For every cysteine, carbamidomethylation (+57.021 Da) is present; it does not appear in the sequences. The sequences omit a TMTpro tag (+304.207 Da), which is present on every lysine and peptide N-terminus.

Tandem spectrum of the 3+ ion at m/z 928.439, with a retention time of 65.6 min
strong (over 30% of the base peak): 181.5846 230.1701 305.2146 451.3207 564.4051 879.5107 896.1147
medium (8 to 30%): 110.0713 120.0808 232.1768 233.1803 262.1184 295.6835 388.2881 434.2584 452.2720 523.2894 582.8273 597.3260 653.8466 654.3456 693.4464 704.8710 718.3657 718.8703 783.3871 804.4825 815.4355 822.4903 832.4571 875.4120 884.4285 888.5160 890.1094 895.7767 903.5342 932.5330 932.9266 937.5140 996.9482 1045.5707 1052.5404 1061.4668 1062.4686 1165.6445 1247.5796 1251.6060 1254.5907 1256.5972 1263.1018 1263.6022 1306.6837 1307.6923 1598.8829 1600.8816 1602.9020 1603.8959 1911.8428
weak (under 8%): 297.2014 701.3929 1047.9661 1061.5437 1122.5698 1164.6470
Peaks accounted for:
451.3207  y(1)
305.2146  cleaved tag
564.4051  y(2)
523.2894  b(6)^2
693.4464  y(3)
1045.5707  b(6)
434.2584  b(1)
822.4903  y(4)
718.8703  b(9)^2 13C
937.5140  y(5)
1061.4668  b(15)-H3PO4^2
815.4355  b(4)-NH3
120.0808  imm. F
804.4825  y(4)-H2O
832.4571  b(4)
653.8466  b(8)^2
718.3657  b(9)^2
1306.6837  b(8)
895.7767  precursor-H3PO4^3
1052.5404  y(6)
295.6835  b(2)^2
996.9482  b(14)-H3PO4^2
701.3929  b(3)-NH3
Proposed peptides:
1) ERQNVNFNEES(ph)DDEELK - 0.99
Molecular formula: C101[13C]14H182N27[15N]4O46P; Intensity explained: 39%; Cleavages seen: 12 of 16; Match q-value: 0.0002; Protein match: Vacuolar-sorting protein SNF7, putative (PF3D7_1243500, A0A144A0N0); Protein's organism: Plasmodium falciparum; Observed mass: 2782.295 Da; Residues the ladder does not order: Q3-N4, V5-N6, F7-N8, E10-S11

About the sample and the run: Organism: Plasmodium falciparum 3D7. Recorded for this sample: strain: 3D7; material: schizonts; treatment: compound 2 for 2 h then washout for 15 min; extract: phosphopeptides (SMOAC TiO2 and Fe-NTA), high pH reversed-phase fraction; tmt mix: PKG-GFP control, pkg T695A and pkg T695E lines (rapamycin treated), 3 biological x 2 technical replicates; fraction: 4. Proteins were proteolysed with trypsin. Fragmentation by HCD; spectra measured on Orbitrap Eclipse.